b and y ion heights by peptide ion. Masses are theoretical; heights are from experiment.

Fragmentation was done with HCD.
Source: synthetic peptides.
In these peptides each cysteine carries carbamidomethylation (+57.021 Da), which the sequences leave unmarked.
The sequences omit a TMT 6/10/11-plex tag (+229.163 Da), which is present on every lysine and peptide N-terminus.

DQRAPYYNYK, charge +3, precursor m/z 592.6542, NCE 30
• 315.182;16 (b3++)
• 345.197;66 (b1)
• 350.701;14 (b4++)
• 376.276;15 (y1)
• 473.256;3 (b2)
• 480.759;7 (b6++)
• 538.784;7 (y6++)
• 562.290;7 (b7++)
• 574.303;2 (y7++)
• 619.312;10 (b8++)
• 652.353;2 (y8++)
• 653.382;21 (y3)
• 700.843;4 (b9++)
• 716.383;100 (y9++)
• 816.445;10 (y4)
• 1076.561;7 (y6)
• 1147.599;2 (y7)

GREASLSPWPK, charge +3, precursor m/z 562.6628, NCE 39
• 222.150;2 (b2++)
• 237.168;9 (y2++)
• 286.671;3 (b3++)
• 322.190;2 (b4++)
• 330.208;1 (y3++)
• 365.706;7 (b5++)
• 376.276;17 (y1)
• 378.734;2 (y4++)
• 422.248;6 (b6++)
• 465.764;18 (b7++)
• 473.328;100 (y2)
• 514.290;13 (b8++)
• 607.330;8 (b9++)
• 659.408;7 (y3)
• 730.405;2 (b5)
• 756.461;7 (y4)
• 843.493;4 (y5)
• 930.521;5 (b7)
• 1213.653;2 (b9)

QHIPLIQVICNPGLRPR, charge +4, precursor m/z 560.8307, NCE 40
• 175.119;19 (y1)
• 248.147;10 (b2++)
• 272.172;9 (y2)
• 304.690;17 (b3++)
• 348.219;6 (y6++)
• 353.216;11 (b4++)
• 358.229;42 (b1)
• 405.241;5 (y7++)
• 409.758;4 (b5++)
• 485.256;11 (y8++)
• 495.288;100 (b2)
• 541.798;15 (y9++)
• 591.332;19 (y10++)
• 608.372;32 (b3)
• 655.362;30 (y11++)
• 695.431;10 (y6)
• 711.904;20 (y12++)
• 768.446;11 (y13++)
• 809.474;3 (y7)
• 816.972;8 (y14++)
• 969.505;5 (y8)

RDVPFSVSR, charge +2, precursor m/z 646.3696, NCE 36
• 175.119;100 (y1)
• 262.151;6 (y2)
• 386.271;14 (b1)
• 422.748;6 (b5++)
• 466.264;21 (b6++)
• 501.298;35 (b2)
• 515.798;6 (b7++)
• 559.314;18 (b8++)
• 595.320;5 (y5)
• 600.367;13 (b3)
• 692.373;36 (y6)
• 791.441;68 (y7)
• 844.488;6 (b5)
• 906.468;42 (y8)
• 931.520;22 (b6)
• 1030.588;6 (b7)